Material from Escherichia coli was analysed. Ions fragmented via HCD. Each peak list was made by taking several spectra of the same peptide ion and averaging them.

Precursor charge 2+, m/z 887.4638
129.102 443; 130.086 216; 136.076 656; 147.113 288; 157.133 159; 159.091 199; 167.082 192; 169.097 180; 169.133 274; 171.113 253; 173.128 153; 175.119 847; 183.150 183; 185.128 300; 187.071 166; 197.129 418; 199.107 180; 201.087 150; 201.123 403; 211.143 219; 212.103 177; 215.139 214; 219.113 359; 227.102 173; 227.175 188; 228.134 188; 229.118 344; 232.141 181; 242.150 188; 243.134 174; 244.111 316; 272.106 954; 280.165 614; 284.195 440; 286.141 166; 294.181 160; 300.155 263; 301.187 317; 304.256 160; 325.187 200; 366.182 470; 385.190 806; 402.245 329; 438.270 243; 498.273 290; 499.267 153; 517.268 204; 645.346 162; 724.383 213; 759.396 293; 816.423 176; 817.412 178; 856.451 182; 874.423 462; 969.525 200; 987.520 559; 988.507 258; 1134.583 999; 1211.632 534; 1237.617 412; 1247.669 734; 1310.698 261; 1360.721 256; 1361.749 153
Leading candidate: AAPC(pam)IIFIDEIDAVGR (prob. 0.99)
Calculated mass: 1772.9131 Da | Matched intensity: 36% | Bond coverage: 11 of 15 | Taxon: Escherichia coli | Residues the ladder does not order: P3-C4, E10-I11, A13-V14
Assigned peaks: 175.119 (y(1)), 228.134 (int AVG), 232.141 (y(2)), 286.141 (int DAV), 300.155 (int IDA), 385.190 (int PC(pam)I), 402.245 (y(4)), 498.273 (int PC(pam)II), 499.267 (y(5)-H2O), 517.268 (y(5)), 645.346 (int PC(pam)IIF), 759.396 (y(7)), 816.423 (y(14)(2+)), 874.423 (y(8)), 987.520 (y(9)), 988.507 (y(9) iso1), 1134.583 (y(10)), 1247.669 (y(11)), 1360.721 (y(12))